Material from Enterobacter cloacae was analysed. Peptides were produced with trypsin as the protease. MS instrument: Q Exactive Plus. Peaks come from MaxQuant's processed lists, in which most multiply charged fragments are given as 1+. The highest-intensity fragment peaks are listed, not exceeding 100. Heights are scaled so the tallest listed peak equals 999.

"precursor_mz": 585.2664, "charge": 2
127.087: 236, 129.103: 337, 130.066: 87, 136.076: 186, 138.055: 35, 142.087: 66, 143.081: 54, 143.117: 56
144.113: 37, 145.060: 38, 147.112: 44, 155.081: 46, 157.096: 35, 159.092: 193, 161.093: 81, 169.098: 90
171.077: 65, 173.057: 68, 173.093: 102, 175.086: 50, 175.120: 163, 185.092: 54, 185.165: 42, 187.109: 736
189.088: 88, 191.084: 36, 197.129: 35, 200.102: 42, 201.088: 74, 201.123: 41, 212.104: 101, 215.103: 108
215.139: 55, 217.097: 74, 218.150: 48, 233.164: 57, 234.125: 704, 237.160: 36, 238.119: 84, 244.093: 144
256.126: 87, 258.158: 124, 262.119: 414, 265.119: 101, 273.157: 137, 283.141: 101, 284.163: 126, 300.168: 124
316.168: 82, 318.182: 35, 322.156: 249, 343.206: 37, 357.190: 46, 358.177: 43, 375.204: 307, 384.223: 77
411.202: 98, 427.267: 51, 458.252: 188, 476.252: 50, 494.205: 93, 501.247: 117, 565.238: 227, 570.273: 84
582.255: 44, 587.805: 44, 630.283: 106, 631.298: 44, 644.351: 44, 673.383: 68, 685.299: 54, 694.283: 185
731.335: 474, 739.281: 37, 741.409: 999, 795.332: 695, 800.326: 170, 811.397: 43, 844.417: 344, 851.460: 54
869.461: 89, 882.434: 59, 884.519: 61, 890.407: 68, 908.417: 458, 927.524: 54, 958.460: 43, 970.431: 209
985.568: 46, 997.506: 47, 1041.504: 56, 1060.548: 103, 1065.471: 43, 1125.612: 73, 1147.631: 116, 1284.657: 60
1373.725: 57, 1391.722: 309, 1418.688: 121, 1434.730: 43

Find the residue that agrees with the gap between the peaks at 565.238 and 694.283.
It works out to 129.045, which fits glutamate (E) (residue mass 129.043).

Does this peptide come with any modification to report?
Yep: oxidation on M9.

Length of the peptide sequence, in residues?
Residues: 10.

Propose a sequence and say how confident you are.
NFLTEAGDM[+15.9949]R [99%]

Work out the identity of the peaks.
y1+ at 175.12 | y2+ at 322.16 | y4+ at 494.21 | y5+ at 565.24 | y6+ at 694.28 | y7+ at 795.33 | y8+ at 908.42 | b2+ at 262.12 | b3+ at 375.20 | b4+ at 476.25 | y2-CH4SO+ at 258.16 | y5-CH4SO+ at 501.25 | y6-CH4SO+ at 630.28 | y7-CH4SO+ at 731.34 | y8-CH4SO+ at 844.42 | y8-H2O+ at 890.41 | b3-H2O+ at 357.19 | b3-NH3+ at 358.18 | a2+ at 234.13 | int(AGD) at 244.09

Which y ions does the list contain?
y1, y2, y4, y5, y6, y7 and y8.